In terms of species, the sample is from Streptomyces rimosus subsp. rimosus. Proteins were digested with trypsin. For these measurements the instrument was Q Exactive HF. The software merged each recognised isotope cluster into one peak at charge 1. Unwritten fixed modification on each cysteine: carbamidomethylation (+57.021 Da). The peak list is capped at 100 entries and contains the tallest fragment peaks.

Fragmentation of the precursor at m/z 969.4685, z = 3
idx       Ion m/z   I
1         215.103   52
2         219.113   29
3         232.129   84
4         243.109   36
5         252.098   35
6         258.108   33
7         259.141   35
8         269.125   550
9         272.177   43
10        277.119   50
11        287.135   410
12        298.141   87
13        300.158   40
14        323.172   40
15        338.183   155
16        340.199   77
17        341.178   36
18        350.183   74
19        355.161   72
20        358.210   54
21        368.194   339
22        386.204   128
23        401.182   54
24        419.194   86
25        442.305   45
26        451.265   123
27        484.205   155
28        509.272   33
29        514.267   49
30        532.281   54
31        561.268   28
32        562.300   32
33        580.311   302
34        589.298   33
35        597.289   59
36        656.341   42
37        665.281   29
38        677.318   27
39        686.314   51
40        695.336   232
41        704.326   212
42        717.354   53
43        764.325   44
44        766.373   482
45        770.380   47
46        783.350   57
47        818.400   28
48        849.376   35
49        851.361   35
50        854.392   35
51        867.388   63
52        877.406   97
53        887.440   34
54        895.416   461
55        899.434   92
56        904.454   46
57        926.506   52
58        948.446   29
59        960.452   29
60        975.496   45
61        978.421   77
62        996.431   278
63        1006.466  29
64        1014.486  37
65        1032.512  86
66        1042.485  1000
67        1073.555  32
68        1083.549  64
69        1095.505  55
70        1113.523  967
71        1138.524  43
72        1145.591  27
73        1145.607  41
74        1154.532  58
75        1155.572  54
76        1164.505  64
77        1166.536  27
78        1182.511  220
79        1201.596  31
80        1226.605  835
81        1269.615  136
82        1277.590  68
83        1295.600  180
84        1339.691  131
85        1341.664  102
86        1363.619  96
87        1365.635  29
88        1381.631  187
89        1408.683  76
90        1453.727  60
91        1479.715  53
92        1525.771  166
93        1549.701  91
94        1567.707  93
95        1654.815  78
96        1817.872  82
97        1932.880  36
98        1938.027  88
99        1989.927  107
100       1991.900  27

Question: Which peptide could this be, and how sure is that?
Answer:
  ANTVPSFSLGDYEWILAFEADELYR	99%

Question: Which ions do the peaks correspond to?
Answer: 338.183: y2 +YR; 451.265: y3 +L; 580.311: y4 +E; 695.336: y5 +D; 766.373: y6 +A; 895.416: y7 +E; 1042.485: y8 +F; 1113.523: y9 +A; 1226.605: y10 +L; 1339.691: y11 +I; 1525.771: y12 +W; 1654.815: y13 +E; 1817.872: y14 +Y; 1989.927: y16 +GD; 287.135: b3 +ANT; 386.204: b4 +V; 717.354: b7 +PSF; 1381.631: b13; 1567.707: b14 +W; 562.300: y4-18; 877.406: y7-18; 269.125: b3-18; 368.194: b4-18; 1363.619: b13-18; 1549.701: b14-18; 259.141: a3; 358.210: a4; 219.113: internal AF; 277.119: internal FE; 419.194: internal PSFS; 532.281: internal PSFSL; 589.298: internal PSFSLG

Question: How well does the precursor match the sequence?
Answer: The m/z should be 969.4676 in theory, so the error is +0.9 ppm.